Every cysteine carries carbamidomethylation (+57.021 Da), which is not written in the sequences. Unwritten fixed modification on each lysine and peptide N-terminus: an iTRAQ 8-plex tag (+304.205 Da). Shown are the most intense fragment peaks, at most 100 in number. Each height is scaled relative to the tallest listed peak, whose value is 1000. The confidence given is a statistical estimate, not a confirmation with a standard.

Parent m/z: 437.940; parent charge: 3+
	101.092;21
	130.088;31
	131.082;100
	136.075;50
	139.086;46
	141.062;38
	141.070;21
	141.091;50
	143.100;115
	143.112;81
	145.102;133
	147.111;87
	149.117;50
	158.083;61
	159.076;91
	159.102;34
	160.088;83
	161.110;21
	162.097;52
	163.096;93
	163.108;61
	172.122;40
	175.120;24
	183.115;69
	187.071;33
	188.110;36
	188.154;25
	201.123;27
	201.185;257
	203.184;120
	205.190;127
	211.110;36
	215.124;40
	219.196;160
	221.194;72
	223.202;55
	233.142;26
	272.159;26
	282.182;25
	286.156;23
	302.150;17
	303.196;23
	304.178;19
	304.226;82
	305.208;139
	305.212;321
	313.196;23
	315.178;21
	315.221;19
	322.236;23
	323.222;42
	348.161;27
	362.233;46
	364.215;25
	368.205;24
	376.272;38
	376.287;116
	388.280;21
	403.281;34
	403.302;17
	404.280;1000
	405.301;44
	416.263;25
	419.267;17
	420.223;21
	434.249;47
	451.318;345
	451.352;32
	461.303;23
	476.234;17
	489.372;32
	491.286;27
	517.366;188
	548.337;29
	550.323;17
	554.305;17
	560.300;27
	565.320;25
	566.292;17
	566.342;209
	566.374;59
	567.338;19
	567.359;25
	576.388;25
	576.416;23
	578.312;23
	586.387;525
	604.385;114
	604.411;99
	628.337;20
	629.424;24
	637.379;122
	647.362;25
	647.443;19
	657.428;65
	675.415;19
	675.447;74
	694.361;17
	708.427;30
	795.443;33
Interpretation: VLSAADK
Probability: 99%
Mods: only the fixed ones | Theoretical neutral mass: 1310.8019 Da | Bond coverage: 6 of 6 | Stretches of unproven order: none
Interpreted peaks: 131.08 int SA-CO, 159.08 int SA, 187.07 int AD, 201.12 int LS, 272.16 int LSA, 305.21 cleaved tag, 376.29 a1, 404.28 b1, 451.32 y1, 489.37 a2, 517.37 b2, 548.34 y2-H2O, 566.34 y2, 586.39 b3-H2O, 604.39 b3, 637.38 y3, 657.43 b4-H2O, 675.45 b4, 708.43 y4, 795.44 y5

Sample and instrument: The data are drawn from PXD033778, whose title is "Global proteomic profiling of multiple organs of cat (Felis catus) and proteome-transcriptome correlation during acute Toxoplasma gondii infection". The biological source of the sample is Felis catus. Recorded for this sample: time: 7 days post-infection. The protease used was trypsin. The instrument in this experiment was TripleTOF 5600.